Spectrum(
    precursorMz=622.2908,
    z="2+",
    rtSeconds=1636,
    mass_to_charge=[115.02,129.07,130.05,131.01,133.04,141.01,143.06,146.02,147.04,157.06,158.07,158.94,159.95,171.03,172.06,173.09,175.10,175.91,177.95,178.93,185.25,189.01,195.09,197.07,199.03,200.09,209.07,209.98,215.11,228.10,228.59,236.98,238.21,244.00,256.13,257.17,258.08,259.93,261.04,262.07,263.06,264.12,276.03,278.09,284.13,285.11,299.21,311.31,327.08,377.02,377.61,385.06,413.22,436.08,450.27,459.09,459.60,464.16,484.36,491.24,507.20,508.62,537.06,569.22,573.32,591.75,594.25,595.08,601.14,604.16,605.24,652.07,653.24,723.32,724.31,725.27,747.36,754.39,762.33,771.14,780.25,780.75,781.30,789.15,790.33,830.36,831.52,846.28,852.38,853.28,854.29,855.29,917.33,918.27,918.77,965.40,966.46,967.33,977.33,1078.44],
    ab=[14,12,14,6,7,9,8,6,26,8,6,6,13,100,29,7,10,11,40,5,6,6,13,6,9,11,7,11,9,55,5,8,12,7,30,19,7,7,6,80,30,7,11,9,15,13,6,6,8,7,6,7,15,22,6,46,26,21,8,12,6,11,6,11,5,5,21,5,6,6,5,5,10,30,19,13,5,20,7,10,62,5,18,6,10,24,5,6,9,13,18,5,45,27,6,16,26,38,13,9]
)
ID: (carb)-ALVHGEGTC(cam)EK [0.85]
Modified residues: carbamylation on the N-terminus and carbamidomethylation on C9 | Neutral mass: 1242.567 Da
Marked peaks: 115.02 b1; 129.07 y1-H2O; 130.05 y1-NH3; 147.04 y1; 200.09 a2; 209.98 b2-H2O; 228.10 b2; 276.03 y2; 299.21 a3; 327.08 b3; 436.08 y3; 459.09 y8 2+; 464.16 b4; 537.06 y4; 594.25 y5; 595.08 y5 isotope; 723.32 y6; 762.33 y7-H2O; 780.25 y7; 790.33 b8-H2O; 917.33 y8; 918.27 y8 isotope

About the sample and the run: The digestion used trypsin. Fragmentation was done with HCD. Expect fragment mass errors of up to 0.5 m/z.